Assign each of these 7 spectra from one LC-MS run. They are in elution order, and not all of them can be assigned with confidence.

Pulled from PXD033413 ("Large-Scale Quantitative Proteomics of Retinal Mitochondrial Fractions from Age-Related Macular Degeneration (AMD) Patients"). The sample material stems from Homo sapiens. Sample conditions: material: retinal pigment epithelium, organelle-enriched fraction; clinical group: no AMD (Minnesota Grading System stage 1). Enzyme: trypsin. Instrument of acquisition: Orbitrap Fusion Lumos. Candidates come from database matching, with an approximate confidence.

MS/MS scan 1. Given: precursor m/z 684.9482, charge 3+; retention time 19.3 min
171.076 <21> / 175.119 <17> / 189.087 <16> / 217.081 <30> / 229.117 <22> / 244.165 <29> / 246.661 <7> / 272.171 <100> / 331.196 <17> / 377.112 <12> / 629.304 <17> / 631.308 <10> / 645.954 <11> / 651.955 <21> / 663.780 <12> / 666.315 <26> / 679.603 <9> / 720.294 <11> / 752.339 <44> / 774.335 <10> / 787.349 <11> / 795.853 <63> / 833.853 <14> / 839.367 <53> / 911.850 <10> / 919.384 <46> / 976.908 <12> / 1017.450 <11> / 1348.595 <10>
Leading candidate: unassigned

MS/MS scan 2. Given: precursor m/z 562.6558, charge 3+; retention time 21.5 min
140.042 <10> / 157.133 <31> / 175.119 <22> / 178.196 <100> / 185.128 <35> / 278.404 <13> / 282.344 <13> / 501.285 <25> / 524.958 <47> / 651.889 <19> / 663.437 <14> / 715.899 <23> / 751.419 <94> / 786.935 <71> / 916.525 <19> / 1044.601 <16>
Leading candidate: LAAKLSATLEQAAATAR
Match probability: 90%
Lower-ranked matches: -
Error: -1.0 ppm; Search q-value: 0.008; Source protein: Epiplakin (EPPK1, P58107); Protein's organism: Homo sapiens
Assignments: 157.13 [a2+] | 175.12 [y1+] | 185.13 [b2+] | 524.96 [y16+++] | 715.90 [y14++] | 751.42 [y15++] | 786.94 [y16++]

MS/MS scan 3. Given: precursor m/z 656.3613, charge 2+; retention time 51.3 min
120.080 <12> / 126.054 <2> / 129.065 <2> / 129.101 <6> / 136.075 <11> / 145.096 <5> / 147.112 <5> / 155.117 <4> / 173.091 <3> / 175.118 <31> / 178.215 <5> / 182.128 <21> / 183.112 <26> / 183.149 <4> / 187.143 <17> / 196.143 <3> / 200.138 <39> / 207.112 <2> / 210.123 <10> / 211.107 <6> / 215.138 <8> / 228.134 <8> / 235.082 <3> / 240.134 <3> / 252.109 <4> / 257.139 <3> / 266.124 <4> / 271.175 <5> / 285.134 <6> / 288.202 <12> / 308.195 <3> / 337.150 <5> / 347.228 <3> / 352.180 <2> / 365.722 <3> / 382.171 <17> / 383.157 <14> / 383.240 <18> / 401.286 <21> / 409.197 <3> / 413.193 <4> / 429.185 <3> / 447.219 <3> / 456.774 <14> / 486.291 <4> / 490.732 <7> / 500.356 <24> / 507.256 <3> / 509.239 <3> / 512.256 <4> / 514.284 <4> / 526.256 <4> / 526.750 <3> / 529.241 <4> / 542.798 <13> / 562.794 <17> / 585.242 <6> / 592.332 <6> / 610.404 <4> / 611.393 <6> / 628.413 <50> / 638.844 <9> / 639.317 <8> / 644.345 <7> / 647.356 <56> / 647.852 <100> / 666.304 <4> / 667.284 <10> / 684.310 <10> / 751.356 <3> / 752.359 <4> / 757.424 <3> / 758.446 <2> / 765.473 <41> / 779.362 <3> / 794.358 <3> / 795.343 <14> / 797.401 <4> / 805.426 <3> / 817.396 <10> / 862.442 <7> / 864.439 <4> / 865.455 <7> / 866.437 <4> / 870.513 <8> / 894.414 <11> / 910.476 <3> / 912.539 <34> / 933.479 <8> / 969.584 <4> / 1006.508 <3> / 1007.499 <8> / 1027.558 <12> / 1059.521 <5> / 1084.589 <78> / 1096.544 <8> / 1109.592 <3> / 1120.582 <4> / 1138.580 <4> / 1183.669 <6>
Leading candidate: unassigned

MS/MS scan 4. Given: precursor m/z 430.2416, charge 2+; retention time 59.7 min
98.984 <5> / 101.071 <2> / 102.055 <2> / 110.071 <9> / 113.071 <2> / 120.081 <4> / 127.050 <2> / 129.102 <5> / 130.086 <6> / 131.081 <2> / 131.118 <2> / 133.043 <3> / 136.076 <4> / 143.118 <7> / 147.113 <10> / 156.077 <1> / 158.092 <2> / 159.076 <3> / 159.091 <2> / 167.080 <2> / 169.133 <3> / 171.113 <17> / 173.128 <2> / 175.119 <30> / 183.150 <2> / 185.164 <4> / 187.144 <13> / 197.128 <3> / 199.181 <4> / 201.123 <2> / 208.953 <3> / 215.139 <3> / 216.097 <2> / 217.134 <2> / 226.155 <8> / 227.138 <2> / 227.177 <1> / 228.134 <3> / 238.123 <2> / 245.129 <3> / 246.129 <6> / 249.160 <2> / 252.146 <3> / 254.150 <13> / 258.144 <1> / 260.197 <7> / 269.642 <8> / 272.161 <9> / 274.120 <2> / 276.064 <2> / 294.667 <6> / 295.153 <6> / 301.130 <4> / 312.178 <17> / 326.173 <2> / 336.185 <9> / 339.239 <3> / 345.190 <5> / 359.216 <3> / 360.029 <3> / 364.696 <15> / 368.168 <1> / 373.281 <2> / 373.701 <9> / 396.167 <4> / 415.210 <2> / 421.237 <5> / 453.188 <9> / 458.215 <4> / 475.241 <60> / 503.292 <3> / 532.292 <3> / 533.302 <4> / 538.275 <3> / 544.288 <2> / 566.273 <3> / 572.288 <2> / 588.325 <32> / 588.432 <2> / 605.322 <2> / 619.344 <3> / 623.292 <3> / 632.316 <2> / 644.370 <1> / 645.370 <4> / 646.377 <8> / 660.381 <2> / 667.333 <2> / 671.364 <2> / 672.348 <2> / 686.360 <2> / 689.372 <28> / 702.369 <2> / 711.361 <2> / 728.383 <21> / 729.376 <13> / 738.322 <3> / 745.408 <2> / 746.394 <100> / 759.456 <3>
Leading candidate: not identified

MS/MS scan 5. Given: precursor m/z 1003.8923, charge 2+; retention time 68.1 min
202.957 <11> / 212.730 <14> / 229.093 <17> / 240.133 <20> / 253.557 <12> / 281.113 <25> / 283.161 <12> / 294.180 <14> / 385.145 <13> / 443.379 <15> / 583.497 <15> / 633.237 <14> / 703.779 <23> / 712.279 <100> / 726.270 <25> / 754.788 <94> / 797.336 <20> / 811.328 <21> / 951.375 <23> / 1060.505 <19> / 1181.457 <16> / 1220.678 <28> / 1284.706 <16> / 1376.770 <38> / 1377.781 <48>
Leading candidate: no peptide assigned

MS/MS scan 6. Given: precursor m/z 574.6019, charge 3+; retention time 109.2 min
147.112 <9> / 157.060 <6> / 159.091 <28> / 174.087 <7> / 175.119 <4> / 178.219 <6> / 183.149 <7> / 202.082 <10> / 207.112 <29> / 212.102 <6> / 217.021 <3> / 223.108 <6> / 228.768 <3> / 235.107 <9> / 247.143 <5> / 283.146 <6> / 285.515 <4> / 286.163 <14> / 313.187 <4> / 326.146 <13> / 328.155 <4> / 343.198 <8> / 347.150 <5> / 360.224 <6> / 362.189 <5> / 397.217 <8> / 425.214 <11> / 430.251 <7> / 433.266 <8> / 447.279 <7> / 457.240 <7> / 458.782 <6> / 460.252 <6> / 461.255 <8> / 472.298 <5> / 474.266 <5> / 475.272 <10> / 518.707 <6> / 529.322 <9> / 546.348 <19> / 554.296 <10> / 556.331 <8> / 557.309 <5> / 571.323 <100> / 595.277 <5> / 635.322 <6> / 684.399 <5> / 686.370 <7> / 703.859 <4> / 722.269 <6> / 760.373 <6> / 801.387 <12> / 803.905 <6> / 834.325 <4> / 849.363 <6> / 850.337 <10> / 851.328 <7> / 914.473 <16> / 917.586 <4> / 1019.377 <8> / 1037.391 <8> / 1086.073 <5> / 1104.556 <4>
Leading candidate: unidentified

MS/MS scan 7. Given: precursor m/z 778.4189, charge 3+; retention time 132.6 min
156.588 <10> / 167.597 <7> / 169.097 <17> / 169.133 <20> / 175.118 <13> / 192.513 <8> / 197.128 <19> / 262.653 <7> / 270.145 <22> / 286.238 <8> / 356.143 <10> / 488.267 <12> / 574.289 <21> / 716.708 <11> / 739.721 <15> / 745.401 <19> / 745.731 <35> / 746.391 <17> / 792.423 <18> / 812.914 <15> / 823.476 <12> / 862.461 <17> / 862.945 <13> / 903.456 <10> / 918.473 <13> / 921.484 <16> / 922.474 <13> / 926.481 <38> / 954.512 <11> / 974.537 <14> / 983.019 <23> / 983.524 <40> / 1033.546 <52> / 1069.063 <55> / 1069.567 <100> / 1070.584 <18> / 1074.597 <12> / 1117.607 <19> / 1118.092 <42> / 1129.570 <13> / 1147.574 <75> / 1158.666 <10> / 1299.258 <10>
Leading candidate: none found